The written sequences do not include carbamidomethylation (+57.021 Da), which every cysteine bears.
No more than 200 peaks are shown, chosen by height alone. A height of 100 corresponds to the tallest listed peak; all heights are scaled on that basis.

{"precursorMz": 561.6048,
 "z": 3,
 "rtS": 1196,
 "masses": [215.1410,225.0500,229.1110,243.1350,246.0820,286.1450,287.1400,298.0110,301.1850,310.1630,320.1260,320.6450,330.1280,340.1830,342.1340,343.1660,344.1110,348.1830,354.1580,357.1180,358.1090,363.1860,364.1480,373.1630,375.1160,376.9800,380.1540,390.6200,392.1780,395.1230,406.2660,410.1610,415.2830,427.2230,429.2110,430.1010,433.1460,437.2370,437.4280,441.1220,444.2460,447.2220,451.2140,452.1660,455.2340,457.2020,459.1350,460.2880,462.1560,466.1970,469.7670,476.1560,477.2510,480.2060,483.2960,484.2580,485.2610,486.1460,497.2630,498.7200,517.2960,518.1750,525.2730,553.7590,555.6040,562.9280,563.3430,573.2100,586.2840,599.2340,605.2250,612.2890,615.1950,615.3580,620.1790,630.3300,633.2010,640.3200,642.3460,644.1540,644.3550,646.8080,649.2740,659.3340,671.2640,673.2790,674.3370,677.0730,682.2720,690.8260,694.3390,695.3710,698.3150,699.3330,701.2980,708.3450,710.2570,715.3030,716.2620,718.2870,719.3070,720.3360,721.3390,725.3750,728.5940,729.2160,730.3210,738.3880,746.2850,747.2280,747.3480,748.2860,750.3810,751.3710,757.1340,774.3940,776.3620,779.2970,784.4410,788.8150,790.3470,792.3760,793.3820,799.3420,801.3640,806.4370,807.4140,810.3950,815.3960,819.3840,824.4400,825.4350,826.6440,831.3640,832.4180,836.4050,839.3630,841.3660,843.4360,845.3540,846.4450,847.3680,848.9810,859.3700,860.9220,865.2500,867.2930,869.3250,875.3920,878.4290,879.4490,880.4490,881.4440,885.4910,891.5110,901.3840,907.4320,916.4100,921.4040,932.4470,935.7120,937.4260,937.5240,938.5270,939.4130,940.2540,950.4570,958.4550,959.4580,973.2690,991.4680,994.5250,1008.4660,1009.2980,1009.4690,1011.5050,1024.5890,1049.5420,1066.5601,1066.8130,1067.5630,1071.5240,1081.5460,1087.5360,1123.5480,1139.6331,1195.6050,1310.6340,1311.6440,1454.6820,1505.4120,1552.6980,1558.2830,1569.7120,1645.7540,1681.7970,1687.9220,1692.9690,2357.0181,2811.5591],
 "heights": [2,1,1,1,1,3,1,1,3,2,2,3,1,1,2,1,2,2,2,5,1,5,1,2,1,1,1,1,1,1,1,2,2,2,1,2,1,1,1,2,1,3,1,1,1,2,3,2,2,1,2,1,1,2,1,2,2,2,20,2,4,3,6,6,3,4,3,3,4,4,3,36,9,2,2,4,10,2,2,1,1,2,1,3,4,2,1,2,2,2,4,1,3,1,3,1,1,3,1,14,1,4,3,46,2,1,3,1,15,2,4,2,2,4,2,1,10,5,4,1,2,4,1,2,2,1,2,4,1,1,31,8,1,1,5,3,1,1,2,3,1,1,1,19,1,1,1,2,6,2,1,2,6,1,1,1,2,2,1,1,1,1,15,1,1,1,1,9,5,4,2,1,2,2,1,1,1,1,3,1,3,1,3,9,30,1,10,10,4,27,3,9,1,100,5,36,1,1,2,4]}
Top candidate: LN[+0.9840]GSDEEIVIDAHNR - 0.98
Modifications: deamidation on N2
Theoretical neutral mass: 1681.7907 Da
Error: +1.1 ppm
Backbone bonds with an ion: 11 of 14
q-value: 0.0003
Observed mass: 1681.793 Da
Stretches of unproven order: A12-R15
Fragment assignments:
  215.1410 int. EI-28
  243.1350 int. EI
  286.1450 b3
  363.1860 y6^2
  375.1160 int. N[+0.9840]GSD
  497.2630 y4
  525.2730 y9-17^2
  555.6040 prec-18^3
  599.2340 b6-18
  612.2890 y5
  646.8080 y11-18^2
  690.8260 y12-17^2
  699.3330 y12^2
  708.3450 y6-17
  718.2870 a7
  725.3750 y6
  746.2850 b7
  776.3620 y14-18^2
  806.4370 y7-18
  807.4140 y7-17
  824.4400 y7
  841.3660 b8-18
  859.3700 b8
  937.5240 y8
  938.5270 y8 isotope
  958.4550 b9
  959.4580 b9 isotope
  1049.5420 y9-17
  1066.5601 y9
  1067.5630 y9 isotope
  1071.5240 b10
  1195.6050 y10
  1310.6340 y11
  1311.6440 y11 isotope
  1454.6820 y13
  1552.6980 y14-17
  1569.7120 y14

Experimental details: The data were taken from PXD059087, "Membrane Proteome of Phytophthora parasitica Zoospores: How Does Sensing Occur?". The material is from Phytophthora nicotianae. Conditions of this sample: material: zoospore cell body membrane fraction; time: zoospore stage; medium: V8 liquid medium, then 2% water agar for 7 days, zoospores released in water; extract: membrane-enriched (Mem-PER), SDS-PAGE gel band in-gel tryptic digest. Digest: trypsin. Note that the instrument was timsTOF Pro.